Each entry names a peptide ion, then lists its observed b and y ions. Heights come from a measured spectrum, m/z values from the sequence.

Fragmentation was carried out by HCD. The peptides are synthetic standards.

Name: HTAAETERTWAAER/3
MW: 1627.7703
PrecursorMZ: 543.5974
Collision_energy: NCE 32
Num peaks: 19
175.119 25 y1
239.114 26 b2
304.162 1 y2
375.199 2 y3
381.188 1 b4
445.236 8 y7(2+)
446.236 4 y4
509.757 2 y8(2+)
510.231 2 b5
560.281 12 y9(2+)
624.802 3 y10(2+)
627.797 2 b11(2+)
632.315 4 y5
660.321 19 y11(2+)
663.315 2 b12(2+)
695.839 94 y12(2+)
727.837 5 b13(2+)
733.363 5 y6
746.363 100 y13(2+)

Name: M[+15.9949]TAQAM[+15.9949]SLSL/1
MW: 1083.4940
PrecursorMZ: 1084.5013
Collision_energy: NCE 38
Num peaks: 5
219.134 6 y2
249.090 100 b2
320.127 33 b3
448.186 19 b4
519.223 18 b5

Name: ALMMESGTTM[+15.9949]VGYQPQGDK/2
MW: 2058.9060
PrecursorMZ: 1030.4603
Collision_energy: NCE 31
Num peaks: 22
147.113 4 y1
185.128 19 b2
262.140 2 y2
316.169 25 b3
319.161 16 y3
447.220 6 y4
544.273 100 y5
576.252 3 b5
672.331 6 y6
835.394 7 y7
892.416 30 y8
991.484 13 y9
1069.436 1 b10
1138.520 5 y10
1168.505 2 b11
1239.567 7 y11
1340.615 2 y12
1397.637 6 y13
1484.669 8 y14
1613.701 3 b15
1613.711 3 y15
1744.752 2 y16

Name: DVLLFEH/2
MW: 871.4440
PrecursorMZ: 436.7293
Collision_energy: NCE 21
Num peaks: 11
156.077 14 y1
215.103 54 b2
273.140 1 y4(2+)
285.119 7 y2
328.187 20 b3
329.682 15 y5(2+)
379.216 1 y6(2+)
432.188 32 y3
441.271 3 b4
545.272 47 y4
658.356 100 y5

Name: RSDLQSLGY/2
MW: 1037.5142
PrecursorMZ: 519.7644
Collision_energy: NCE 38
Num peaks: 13
182.081 97 y1
236.629 1 b4(2+)
239.103 67 y2
244.140 2 b2
300.659 5 b5(2+)
344.175 4 b6(2+)
352.187 2 y3
359.167 50 b3
472.251 41 b4
600.310 50 b5
687.342 100 b6
800.426 29 b7
857.448 35 b8

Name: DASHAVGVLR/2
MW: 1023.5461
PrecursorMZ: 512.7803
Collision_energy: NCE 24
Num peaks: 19
175.119 16 y1
187.071 11 b2
274.103 6 b3
288.203 6 y2
376.232 100 y7(2+)
387.271 4 y3
411.162 33 b4
419.748 96 y8(2+)
444.293 47 y4
455.267 51 y9(2+)
482.199 47 b5
543.361 60 y5
581.268 25 b6
614.398 91 y6
638.289 4 b7
737.358 11 b8
751.457 21 y7
838.489 11 y8
850.442 7 b9

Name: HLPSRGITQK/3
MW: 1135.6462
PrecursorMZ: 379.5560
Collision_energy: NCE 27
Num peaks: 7
147.113 24 y1
251.150 60 b2
431.748 8 b8(2+)
443.759 100 y8(2+)
495.778 17 b9(2+)
500.301 21 y9(2+)
789.458 8 y7

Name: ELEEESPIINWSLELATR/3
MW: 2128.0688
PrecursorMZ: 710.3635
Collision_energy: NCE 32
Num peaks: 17
175.119 21 y1
243.134 22 b2
347.204 28 y3
372.177 13 b3
460.288 42 y4
501.219 8 b4
589.330 44 y5
630.262 10 b5
702.414 47 y6
706.898 9 y12(2+)
717.294 20 b6
789.446 100 y7
814.346 14 b7
927.431 20 b8
975.526 38 y8
1089.569 53 y9
1202.653 21 y10

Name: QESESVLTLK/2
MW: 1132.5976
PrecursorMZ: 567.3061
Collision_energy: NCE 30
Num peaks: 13
147.113 37 y1
258.108 23 b2
260.197 31 y2
345.140 3 b3
361.245 56 y3
438.755 6 y8(2+)
474.329 56 y4
573.397 29 y5
660.429 100 y6
789.472 26 y7
876.504 92 y8
987.499 3 b9
1005.546 14 y9

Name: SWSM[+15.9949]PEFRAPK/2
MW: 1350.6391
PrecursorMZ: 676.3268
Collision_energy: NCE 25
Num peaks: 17
147.113 8 y1
244.166 15 y2
274.119 29 b2
315.203 4 y3
361.151 16 b3
422.737 7 y7(2+)
471.304 5 y4
496.255 18 y8(2+)
508.186 11 b4
539.771 56 y9(2+)
618.372 9 y5
632.811 11 y10(2+)
844.468 100 y7
991.503 8 y8
1037.451 4 b8
1078.535 27 y9
1108.488 12 b9

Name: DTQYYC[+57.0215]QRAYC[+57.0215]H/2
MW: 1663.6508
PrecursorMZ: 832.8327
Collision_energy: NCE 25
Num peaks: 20
156.077 100 y1
217.082 10 b2
316.107 71 y2
345.140 41 b3
479.171 17 y3
508.204 34 b4
550.208 20 y4
579.234 18 y8(2+)
660.766 35 y9(2+)
706.309 17 y5
724.795 66 y10(2+)
775.319 88 y11(2+)
834.368 22 y6
994.398 70 y7
1115.458 22 b8
1157.462 86 y8
1186.495 24 b9
1320.525 54 y9
1349.558 69 b10
1509.589 78 b11

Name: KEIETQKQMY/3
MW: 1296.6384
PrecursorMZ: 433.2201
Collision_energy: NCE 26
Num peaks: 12
182.081 100 y1
313.122 6 y2
371.229 15 b3
429.240 4 b7(2+)
493.269 43 b8(2+)
500.271 18 b4
558.790 50 b9(2+)
569.275 15 y4
601.319 9 b5
697.334 8 y5
729.378 17 b6
857.473 36 b7

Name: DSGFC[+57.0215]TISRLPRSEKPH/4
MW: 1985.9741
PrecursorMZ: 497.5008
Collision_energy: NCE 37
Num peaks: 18
156.077 100 y1
191.116 1 y3(2+)
203.066 6 b2
253.130 10 y2
299.153 2 y5(2+)
425.730 1 y7(2+)
440.590 1 y11(3+)
474.272 6 y12(3+)
482.272 2 y8(2+)
527.616 20 y13(3+)
576.638 10 y14(3+)
595.646 22 y15(3+)
603.839 1 y10(2+)
624.656 4 y16(3+)
660.381 2 y11(2+)
710.905 3 y12(2+)
790.920 5 y13(2+)
850.453 1 y7